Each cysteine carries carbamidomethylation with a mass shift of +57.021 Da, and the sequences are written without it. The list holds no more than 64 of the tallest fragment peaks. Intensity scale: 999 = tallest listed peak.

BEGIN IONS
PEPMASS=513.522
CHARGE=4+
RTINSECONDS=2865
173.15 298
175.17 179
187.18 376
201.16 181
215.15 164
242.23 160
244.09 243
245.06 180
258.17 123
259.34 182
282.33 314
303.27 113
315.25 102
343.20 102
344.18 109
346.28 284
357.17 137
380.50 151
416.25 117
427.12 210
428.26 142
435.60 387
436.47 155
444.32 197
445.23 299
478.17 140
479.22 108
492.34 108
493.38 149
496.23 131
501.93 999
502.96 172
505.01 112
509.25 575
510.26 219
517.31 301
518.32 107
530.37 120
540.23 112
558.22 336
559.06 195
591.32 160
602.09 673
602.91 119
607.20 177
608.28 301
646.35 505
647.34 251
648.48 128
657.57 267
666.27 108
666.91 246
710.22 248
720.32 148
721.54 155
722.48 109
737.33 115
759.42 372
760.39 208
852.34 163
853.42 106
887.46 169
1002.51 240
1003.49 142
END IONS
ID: IKN(+0.98)AYEESLDQLETLKR, 0.98
Chemical formula: C89H147N23O32 | Theoretical neutral mass: 2050.0583 Da | Matched intensity: 44% | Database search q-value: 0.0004
Fragment annotation: 501.93 (y8(2+)); 602.09 (y10(2+)); 509.25 (precursor-H2O(4+)); 646.35 (y5); 759.42 (y6); 558.22 (y9(2+)); 517.31 (y4); 647.34 (y5 M+1); 1002.51 (y8); 760.39 (y6 M+1); 259.34 (y4(2+)); 175.17 (y1); 887.46 (y7); 591.32 (b5); 242.23 (b2); 720.32 (b6); 1003.49 (y8 M+1); 357.17 (b3); 416.25 (y3); 303.27 (y2); 666.27 (y11(2+)); 518.32 (y4 M+1)

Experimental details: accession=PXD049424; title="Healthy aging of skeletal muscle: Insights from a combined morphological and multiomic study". Organism(s): Homo sapiens. Experimental condition: material: skeletal muscle biopsy; clinical group: healthy (no neuromuscular disorder); extract: whole tissue protein lysate, tryptic digest. The digestion used trypsin. Spectra were acquired by HCD fragmentation; the instrument was Orbitrap Fusion Lumos. MS2 resolution: low (0.5 m/z tolerance).